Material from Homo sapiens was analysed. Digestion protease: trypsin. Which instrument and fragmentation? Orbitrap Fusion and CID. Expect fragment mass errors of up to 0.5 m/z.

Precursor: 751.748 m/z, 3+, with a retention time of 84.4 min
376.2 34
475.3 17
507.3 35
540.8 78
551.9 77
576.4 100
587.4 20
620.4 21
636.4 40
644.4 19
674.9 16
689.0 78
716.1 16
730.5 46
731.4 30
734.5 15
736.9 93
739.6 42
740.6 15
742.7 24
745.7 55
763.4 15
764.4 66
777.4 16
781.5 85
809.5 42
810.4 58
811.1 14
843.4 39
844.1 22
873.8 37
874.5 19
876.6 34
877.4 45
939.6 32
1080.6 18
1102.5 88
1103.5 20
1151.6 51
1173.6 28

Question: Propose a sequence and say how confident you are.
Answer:
1) [+229.1629]-LTLSHPSDAPQIQEMK[+229.1629] (almost certain, 99%)

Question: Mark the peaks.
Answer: 376.2 is y1, 507.3 is y2, 540.8 is b8^2, 551.9 is y7^2, 576.4 is b9^2, 587.4 is y8^2, 636.4 is y3, 644.4 is b4, 689.0 is b11^2, 736.9 is y11^2, 763.4 is b5-18, 764.4 is y4, 781.5 is b5, 809.5 is b13^2, 873.8 is b14^2, 877.4 is y5, 939.6 is b15^2, 1080.6 is b8, 1102.5 is y7, 1103.5 is y7 M+1, 1151.6 is b9, 1173.6 is y8

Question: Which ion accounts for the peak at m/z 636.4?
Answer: The signal at m/z 636.4 corresponds to y3, namely the last 3 residues (EMK), charge 1+.